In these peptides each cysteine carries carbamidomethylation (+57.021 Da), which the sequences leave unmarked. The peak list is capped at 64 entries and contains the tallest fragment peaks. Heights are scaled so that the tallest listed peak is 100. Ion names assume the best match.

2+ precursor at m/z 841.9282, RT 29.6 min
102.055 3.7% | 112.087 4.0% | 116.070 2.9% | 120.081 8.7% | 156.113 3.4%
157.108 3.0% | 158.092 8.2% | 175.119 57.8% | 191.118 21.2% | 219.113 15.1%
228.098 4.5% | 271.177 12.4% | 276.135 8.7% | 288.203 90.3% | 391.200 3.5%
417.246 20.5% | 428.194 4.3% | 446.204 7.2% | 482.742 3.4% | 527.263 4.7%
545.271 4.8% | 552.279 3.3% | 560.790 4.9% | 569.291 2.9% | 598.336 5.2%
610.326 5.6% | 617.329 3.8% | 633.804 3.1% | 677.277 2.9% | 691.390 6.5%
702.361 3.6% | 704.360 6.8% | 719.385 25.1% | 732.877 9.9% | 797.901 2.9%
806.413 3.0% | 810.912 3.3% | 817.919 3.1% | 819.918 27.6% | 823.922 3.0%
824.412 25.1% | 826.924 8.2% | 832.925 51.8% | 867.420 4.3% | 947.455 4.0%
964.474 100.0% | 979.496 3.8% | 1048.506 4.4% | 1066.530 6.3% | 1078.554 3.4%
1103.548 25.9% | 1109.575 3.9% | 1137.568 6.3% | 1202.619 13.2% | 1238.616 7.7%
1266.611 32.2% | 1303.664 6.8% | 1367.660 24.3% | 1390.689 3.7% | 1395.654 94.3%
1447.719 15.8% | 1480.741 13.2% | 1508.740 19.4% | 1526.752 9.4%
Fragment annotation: y1+ +R = 175.12 | y2+ +L = 288.20 | y3+ +E = 417.25 | y5+ +AE = 617.33 | y6+ +S = 704.36 | y7+ +Y = 867.42 | y8+ +P = 964.47 | y8++ = 482.74 | y9++ +R = 560.79 | y10++ +V = 610.33 | y13++ +GST = 732.88 | y14++ +F = 806.41 | b2+ +AF = 219.11 | b3+ +G = 276.14 | b7+ = 719.39 | b9+ +PY = 979.50 | b10+ +S = 1066.53 | b11+ +A = 1137.57 | b11++ = 569.29 | b12+ +E = 1266.61 | b12++ = 633.80 | b13+ +E = 1395.65 | b14+ +L = 1508.74 | y1-H2O+ = 157.11 | y1-NH3+ = 158.09 | y2-NH3+ = 271.18 | y8-NH3+ = 947.46 | y9-NH3+ = 1103.55 | y9-NH3++ = 552.28 | y10-NH3+ = 1202.62 | y11-NH3+ = 1303.66 | y12-NH3+ = 1390.69 | y13-NH3+ = 1447.72 | y14-NH3++ = 797.90 | b5-H2O+ = 446.20 | b6-H2O+ = 545.27 | b7-NH3+ = 702.36 | a2+ = 191.12 | a7+ = 691.39 | a11+ = 1109.58 | a12+ = 1238.62 | a13+ = 1367.66 | a14+ = 1480.74 | precursor-H2O++ = 832.93 | int PYSAEE = 677.28 | imm. E = 102.06 | imm. R-NH3 = 112.09 | imm. F = 120.08
Plausible peptides:
1) AFGSTVRPYSAEELR (firm)
Modifications: none | Chemical formula: C74H115N21O24 | Calculated mass: 1681.8424 Da | Mass error: -0.3 ppm | Matched intensity: 87% | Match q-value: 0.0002 | Precursor neutral mass: 1681.842 Da | Peptide ends: one end was not made by the enzyme | Order not fixed by the main ion series: S4-T5

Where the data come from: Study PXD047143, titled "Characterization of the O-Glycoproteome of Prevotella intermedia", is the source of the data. Taxonomy: Prevotella intermedia ATCC 25611 = DSM 20706. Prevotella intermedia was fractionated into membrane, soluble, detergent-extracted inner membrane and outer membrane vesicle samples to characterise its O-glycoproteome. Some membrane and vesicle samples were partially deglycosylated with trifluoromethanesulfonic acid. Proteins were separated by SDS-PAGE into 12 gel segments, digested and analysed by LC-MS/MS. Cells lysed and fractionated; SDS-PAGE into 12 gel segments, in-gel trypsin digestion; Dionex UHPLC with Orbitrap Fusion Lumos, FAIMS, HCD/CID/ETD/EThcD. The sample: strain: ATCC 25611. Digestion protease: trypsin. The instrument in this experiment was Orbitrap Fusion Lumos.